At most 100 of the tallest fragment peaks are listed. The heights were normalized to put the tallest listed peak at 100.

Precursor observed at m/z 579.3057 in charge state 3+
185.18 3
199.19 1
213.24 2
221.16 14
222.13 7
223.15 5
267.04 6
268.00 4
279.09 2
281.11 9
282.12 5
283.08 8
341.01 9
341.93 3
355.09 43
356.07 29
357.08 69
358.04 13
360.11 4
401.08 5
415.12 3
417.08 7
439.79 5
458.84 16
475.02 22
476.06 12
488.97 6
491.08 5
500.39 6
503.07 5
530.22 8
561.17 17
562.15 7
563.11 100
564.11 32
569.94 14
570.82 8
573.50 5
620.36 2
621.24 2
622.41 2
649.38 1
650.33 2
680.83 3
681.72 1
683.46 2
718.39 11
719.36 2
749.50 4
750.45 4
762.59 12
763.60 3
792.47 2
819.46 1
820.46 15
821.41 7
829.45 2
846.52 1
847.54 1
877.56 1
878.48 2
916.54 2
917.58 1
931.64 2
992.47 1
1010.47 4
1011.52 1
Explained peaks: 718.39 [y6] | 458.84 [y8++ +PT] | 680.83 [y11++ +H(+57.02)LH] | 762.59 [y12++ +Y] | 569.94 [b4] | 820.46 [b6 +LH] | 719.36 [y6 isotope] | 821.41 [b6 isotope]
Possible identities:
* VIYH(+57.02)LHPTFANPNR (prob. 0.80)
* VIYHLH(+57.02)PTFANPNR (prob. 0.05)
Organism: Saccharomyces cerevisiae

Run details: Sample source (organism): Saccharomyces cerevisiae. Recorded for this sample: material: Snf2-GFP affinity purification; extract: GFP nanobody pull-down, in-gel trypsin digest. Digestion protease: trypsin. These spectra were measured on Orbitrap Fusion. Expect fragment mass errors of up to 0.5 m/z.